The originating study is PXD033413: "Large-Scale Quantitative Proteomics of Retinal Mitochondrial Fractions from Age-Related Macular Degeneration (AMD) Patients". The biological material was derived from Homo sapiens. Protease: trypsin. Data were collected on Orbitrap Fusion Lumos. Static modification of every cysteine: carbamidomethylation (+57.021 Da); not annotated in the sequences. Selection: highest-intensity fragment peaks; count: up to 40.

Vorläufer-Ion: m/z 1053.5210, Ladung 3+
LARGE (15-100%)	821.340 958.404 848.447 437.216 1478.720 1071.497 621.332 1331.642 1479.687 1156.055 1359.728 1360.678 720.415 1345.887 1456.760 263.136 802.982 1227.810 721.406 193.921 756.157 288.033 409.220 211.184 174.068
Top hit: IEGHLAVQPTFTEGSLFFLLHGEECAQK
Reliability: 90%
Competing matches: none found
Monoisotopic mass: 3157.5543 Da
Precursor error: -4.1 ppm
Matched intensity: 59%
Bond coverage: 9 of 27
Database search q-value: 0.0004
Fragment annotation: 821.340 (y7) | 958.404 (y8) | 1071.497 (y9) | 1331.642 (y11) | 1478.720 (y12) | 1156.055 (y20^2) | 437.216 (b4) | 621.332 (b6) | 720.415 (b7) | 848.447 (b8) | 409.220 (a4)